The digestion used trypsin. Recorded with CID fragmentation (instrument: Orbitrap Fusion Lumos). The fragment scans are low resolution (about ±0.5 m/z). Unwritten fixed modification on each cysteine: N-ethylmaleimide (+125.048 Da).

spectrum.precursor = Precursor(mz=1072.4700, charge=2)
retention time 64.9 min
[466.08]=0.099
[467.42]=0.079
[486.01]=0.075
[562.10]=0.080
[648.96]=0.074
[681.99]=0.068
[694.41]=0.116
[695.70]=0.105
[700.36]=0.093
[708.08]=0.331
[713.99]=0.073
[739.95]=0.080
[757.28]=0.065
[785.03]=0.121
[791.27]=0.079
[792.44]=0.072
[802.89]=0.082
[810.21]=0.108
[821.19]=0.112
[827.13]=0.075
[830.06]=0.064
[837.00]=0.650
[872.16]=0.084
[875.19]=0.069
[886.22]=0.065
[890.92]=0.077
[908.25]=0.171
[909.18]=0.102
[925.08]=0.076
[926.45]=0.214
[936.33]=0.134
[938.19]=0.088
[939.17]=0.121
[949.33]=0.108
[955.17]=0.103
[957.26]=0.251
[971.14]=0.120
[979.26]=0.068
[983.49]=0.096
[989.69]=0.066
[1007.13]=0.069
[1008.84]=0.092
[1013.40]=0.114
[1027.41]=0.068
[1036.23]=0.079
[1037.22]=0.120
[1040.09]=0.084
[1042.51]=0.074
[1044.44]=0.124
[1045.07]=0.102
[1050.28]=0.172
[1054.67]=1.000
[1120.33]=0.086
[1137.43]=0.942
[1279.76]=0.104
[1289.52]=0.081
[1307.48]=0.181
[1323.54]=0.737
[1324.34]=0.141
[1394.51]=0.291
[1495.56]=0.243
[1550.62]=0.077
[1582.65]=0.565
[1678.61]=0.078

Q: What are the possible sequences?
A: MDESVSTAWSNVENQYQR
Estimated confidence: confident
Alternatives: -

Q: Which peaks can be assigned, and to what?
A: 466.08: y3 +YQR; 708.08: y5 +NQ; 936.33: y7 +VE; 1050.28: y8 +N; 1137.43: y9 +S; 1323.54: y10 +W; 1394.51: y11 +A; 1495.56: y12 +T; 1582.65: y13 +S; 949.33: y16++ +ESV; 562.10: b5; 821.19: b8 +STA; 1307.48: b12; 1550.62: b14 +EN; 1678.61: b15 +Q; 1120.33: y9-NH3; 1289.52: b12-H2O; 979.26: a9

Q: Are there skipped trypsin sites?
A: No, none.

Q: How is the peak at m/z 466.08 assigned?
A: At m/z 466.08 the ion is y3, which denotes the last 3 residues (YQR), charge 1+.

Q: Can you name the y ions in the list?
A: y3, y5, y7, y8, y9, y10, y11, y12, y13 and y16.

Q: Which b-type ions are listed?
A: b5, b8, b12, b14 and b15.